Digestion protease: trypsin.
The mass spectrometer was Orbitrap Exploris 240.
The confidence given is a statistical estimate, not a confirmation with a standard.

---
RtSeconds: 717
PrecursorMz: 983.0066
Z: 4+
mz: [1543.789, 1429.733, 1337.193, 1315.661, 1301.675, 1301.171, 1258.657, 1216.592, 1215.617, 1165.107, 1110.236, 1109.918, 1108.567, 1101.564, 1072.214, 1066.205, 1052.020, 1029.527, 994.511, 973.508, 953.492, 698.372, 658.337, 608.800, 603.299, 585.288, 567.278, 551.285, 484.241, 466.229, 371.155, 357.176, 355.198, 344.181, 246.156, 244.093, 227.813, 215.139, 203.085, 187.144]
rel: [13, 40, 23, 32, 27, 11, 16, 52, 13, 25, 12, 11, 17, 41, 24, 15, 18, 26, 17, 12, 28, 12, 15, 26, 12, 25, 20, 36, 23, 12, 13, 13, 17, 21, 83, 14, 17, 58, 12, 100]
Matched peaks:
  246.156 y2 +AR
  973.508 y9
  1101.564 y11 +GA
  551.285 y11++
  1215.617 y12 +N
  1301.171 y25++
  215.139 b2 +TL
  344.181 b3 +E
  603.299 b6 +SAT
  484.241 b5-H2O
  585.288 b6-H2O
  698.372 b7-H2O
  187.144 a2
  244.093 internal QD
  357.176 internal IQD
  1301.675 y25++ iso1
ID: TLESATIQDLGQASSVIIDKDNTTIVNGAGEKANIDAR (weak)
Observed mass: 3927.997 Da